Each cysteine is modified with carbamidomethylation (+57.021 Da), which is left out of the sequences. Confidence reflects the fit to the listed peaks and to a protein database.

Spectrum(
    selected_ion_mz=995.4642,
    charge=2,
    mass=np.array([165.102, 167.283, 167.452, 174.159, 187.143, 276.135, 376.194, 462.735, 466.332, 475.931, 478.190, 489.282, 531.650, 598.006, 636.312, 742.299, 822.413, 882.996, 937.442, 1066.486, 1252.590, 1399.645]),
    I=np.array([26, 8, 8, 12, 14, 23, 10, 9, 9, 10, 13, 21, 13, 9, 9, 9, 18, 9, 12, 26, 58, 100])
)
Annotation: 276.135 b2, 376.194 y3, 478.190 b4, 489.282 y4, 822.413 y7, 937.442 y8, 1066.486 y9, 1252.590 y11, 1399.645 y12
Match: FQSDIFSVEDFADLSNR
How sure: 99%
Alternatives: none
PTMs: none; Formula: C88H128N22O31; Monoisotopic mass: 1988.9116 Da; Error: +1.1 ppm; Bond coverage: 9 of 16; Order not fixed by the main ion series: F1-Q2, S3-D4, S7-V8, F11-D13, S15-R17

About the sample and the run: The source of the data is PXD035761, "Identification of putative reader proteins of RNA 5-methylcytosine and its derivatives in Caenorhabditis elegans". Organism of origin: Caenorhabditis elegans. Experimental condition: material: whole worm lysate, RNA bait pulldown; time: gravid adult; medium: NGM plates with E. coli HB101. Digestion: trypsin. Note that the instrument was Q Exactive. Where isotope peaks gave a fragment's charge, it was converted to its singly charged m/z.